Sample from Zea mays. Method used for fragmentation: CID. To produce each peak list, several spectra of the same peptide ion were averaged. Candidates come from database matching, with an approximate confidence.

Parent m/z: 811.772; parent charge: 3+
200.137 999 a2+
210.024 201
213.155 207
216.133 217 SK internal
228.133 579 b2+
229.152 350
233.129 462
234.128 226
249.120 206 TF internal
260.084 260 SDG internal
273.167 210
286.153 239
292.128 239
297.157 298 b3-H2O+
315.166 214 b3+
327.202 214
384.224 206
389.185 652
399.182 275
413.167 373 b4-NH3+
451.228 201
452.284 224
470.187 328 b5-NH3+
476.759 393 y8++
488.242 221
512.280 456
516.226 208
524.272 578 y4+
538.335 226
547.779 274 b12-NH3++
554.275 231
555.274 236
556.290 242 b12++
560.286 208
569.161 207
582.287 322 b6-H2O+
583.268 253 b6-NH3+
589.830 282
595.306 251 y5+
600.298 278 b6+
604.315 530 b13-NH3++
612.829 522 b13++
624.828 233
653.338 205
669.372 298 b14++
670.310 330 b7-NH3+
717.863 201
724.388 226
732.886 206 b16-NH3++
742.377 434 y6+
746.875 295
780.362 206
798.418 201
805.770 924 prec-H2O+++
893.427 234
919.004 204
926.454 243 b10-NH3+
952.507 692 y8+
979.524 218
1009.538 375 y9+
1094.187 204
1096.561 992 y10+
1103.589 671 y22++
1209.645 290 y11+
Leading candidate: QVSDGISKAGPALLSGPIFATFEK (0.90)
PTMs: none; Elemental formula: C111H177N27O34; Calculated monoisotopic mass: 2432.2951 Da; Backbone bonds with an ion: 11 of 23